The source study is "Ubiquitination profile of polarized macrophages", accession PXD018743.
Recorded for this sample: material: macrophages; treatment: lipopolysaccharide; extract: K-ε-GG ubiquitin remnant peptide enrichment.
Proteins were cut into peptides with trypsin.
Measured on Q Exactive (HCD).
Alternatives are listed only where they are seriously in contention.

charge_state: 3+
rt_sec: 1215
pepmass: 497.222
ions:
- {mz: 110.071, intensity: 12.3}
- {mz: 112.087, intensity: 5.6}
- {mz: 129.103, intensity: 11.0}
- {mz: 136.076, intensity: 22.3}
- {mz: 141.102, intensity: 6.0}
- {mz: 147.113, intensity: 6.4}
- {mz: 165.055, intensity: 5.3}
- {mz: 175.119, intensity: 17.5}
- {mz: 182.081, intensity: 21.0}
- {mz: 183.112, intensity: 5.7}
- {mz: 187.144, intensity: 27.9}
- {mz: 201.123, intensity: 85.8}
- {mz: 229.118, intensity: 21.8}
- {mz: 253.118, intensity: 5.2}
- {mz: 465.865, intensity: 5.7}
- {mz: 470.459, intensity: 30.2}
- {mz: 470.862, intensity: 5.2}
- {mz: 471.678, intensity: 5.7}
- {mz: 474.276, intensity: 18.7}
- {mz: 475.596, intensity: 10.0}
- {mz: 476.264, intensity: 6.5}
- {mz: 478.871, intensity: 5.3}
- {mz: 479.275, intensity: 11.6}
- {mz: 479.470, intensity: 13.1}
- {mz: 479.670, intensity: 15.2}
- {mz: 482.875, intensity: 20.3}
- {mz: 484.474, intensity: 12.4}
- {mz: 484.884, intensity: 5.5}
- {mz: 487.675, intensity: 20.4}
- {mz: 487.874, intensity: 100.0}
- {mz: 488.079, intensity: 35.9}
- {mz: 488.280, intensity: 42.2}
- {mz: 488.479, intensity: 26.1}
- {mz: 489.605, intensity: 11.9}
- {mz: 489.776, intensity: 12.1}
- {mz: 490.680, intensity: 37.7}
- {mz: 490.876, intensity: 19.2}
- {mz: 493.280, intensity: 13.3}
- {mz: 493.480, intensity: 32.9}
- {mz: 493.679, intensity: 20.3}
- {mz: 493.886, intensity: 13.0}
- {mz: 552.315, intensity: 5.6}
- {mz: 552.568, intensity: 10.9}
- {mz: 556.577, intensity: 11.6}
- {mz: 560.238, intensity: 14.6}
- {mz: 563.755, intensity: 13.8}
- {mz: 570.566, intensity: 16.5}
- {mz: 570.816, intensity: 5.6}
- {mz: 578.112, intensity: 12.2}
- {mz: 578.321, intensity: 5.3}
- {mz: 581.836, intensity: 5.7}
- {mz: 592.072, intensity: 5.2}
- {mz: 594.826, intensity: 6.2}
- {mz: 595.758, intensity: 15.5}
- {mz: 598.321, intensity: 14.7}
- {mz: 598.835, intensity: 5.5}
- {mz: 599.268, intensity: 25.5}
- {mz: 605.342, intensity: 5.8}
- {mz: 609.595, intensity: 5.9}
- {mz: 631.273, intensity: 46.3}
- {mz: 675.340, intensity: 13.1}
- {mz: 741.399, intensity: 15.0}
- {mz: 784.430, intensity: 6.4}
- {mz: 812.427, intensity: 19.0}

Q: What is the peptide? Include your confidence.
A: DLAAM[Oxidation]C[Carbamidomethyl]HEK[GG]ER (0.98)

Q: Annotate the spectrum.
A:
y1	175.119
y4	675.340
y7++	560.238
y8++	595.758
y9++	631.273
b2	229.118
y8-CH4SO++	563.755
a2	201.123
imm H	110.071
imm R-NH3	112.087

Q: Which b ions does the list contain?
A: b2.

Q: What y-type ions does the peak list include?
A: y1, y4, y7, y8 and y9.